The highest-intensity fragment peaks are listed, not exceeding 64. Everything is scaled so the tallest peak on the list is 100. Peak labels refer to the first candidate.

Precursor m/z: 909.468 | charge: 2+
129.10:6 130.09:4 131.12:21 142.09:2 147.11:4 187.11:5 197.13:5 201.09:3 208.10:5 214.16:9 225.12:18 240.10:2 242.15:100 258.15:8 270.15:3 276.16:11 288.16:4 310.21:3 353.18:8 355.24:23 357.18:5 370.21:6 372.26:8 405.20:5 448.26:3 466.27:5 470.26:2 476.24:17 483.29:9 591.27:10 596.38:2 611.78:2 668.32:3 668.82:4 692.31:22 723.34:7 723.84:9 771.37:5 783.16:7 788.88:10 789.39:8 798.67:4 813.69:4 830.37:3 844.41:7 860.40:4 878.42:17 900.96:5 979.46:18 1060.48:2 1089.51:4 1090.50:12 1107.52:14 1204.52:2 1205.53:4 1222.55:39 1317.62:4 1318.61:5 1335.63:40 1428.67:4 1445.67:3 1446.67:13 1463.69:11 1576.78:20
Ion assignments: y1 (147.11), y2 (276.16), y3 (405.20), y4 (476.24), y5 (591.27), y6 (692.31), y7 (878.42), y8 (979.46), y9 (1107.52), y10 (1222.55), y10++ (611.78), y11 (1335.63), y11++ (668.32), y12 (1463.69), y13 (1576.78), b2 (242.15), b3 (355.24), b4 (483.29), b5 (596.38), y1-H2O (129.10), y1-NH3 (130.09), y2-H2O (258.15), y7-H2O (860.40), y9-H2O (1089.51), y9-NH3 (1090.50), y10-NH3 (1205.53), y11-H2O (1317.62), y11-NH3 (1318.61), y12-H2O (1445.67), y12-NH3 (1446.67), y12-H2O++ (723.34), y12-NH3++ (723.84), y14-NH3++ (844.41), b2-NH3 (225.12), b4-NH3 (466.27), a2 (214.16), p-NH3++ (900.96), internal-AE (201.09), internal-TK(+58.01)-H2O (270.15), internal-TK(+58.01) (288.16), internal-QLD (357.18), internal-QLQ (370.21), internal-LQLD (470.26), y11++ 13C (668.82)
What it could be:
#1 LQLQLDQTK(+58.01)TDAEEK 75%
#2 anything else 25%
Precursor neutral mass: 1816.921 Da

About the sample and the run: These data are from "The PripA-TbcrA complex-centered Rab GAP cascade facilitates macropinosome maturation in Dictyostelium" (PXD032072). The sample derives from Dictyostelium discoideum. Proteins were digested with trypsin. The fragmentation method was HCD, and the measurements were made on Q Exactive.